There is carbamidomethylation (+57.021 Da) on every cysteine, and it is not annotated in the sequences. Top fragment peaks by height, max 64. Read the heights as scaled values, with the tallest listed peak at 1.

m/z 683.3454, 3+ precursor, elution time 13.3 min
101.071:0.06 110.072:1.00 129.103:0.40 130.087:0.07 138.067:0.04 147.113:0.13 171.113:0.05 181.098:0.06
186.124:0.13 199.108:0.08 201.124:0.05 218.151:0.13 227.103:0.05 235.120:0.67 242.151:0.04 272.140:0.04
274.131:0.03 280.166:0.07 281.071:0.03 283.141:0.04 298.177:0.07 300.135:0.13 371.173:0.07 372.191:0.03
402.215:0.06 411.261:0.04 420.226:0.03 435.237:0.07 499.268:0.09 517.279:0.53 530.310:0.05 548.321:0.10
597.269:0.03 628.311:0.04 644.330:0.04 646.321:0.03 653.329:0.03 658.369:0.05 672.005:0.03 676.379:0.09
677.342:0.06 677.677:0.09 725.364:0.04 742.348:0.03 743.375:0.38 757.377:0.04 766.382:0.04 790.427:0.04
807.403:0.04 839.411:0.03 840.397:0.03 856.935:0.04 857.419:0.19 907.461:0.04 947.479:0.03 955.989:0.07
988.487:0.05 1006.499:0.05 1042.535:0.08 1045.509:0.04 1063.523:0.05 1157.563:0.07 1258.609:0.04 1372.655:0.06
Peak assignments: imm. Q (101.071), imm. H (110.072), y1-H2O (129.103), y1-NH3 (130.087), y1 (147.113), PT-CO internal (171.113), PT-H2O internal (181.098), GK internal (186.124), PT internal (199.108), y2-NH3 (201.124), y2 (218.151), PE internal (227.103), b2 (235.120), LQ internal (242.151), PW[Oxidation]-CO internal (272.140), PTV-H2O internal (280.166), PTV internal (298.177), PW[Oxidation] internal (300.135), PW[Oxidation]A internal (371.173), y6^2 (372.191), y3-H2O (402.215), PTVL internal (411.261), y3 (420.226), b4 (435.237), y4-H2O (499.268), y4 (517.279), b5-H2O (530.310), b5 (548.321), PEPW[Oxidation]A internal (597.269), y5-H2O (628.311), b12-H2O^2 (644.330), y5 (646.321), b12^2 (653.329), b6-H2O (658.369), b6 (676.379), precursor-H2O^3 (677.342), precursor-NH3^3 (677.677), y6-H2O (725.364), y13-NH3^2 (742.348), y6 (743.375), b14-H2O^2 (757.377), b14^2 (766.382), b7 (790.427), y14^2 (807.403), y7-H2O (839.411), y7-NH3 (840.397), y15^2 (856.935), y7 (857.419), y16^2 (907.461), y17-NH3^2 (947.479), y17^2 (955.989), b9-H2O (988.487), b9 (1006.499), y9 (1042.535), b10-H2O (1045.509), b10 (1063.523), y10 (1157.563), y11 (1258.609), y12 (1372.655)
Possible peptides:
1. HPTVLQNTDGKNPEPW[Oxidation]AK - high
Explained intensity: 97%
Species: Mus musculus

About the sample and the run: Organism: Mus musculus. The sample: material: blood plasma. For digestion, trypsin was used. Peptide fragmentation: HCD.